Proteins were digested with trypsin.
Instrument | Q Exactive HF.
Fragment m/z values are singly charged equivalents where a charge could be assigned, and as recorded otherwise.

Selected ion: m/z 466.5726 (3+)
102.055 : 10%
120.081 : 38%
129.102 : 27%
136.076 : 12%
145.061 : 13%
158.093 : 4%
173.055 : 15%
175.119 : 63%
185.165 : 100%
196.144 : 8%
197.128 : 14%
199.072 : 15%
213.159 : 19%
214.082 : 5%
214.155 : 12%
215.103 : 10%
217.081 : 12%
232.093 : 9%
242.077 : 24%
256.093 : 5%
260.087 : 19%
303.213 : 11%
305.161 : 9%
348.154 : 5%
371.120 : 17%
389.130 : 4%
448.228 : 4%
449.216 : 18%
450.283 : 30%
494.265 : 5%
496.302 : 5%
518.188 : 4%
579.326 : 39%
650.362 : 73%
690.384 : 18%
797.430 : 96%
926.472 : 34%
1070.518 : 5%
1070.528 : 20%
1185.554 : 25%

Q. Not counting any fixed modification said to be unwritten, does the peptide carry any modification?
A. No modification to report.

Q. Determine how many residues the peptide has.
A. Residue count: 12.

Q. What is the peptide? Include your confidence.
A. IVDGSEFAEFKR (very strong, 99%)

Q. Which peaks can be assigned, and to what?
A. 102.055 is immonium E | 120.081 is immonium F | 145.061 is internal GS | 158.093 is y1-NH3 | 173.055 is internal DG | 175.119 is y1 | 185.165 is a2 | 199.072 is internal SE-H2O | 213.159 is b2 | 215.103 is internal VD | 217.081 is internal SE | 242.077 is internal DGS-H2O | 260.087 is internal DGS | 303.213 is y2 | 348.154 is internal EFA | 389.130 is internal DGSE | 450.283 is y3 | 579.326 is y4 | 650.362 is y5 | 797.430 is y6 | 926.472 is y7 | 1070.528 is y9 | 1185.554 is y10

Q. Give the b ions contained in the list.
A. b2.

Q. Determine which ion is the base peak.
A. Ion: a2. m/z: 185.165. Corresponds to the first 2 residues (IV), charge 1+, minus CO.

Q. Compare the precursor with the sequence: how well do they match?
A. Theoretical m/z = 466.5735, thus error = -1.9 ppm.

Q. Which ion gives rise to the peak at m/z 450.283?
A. m/z 450.283 is y3: the last 3 residues (FKR), charge 1+.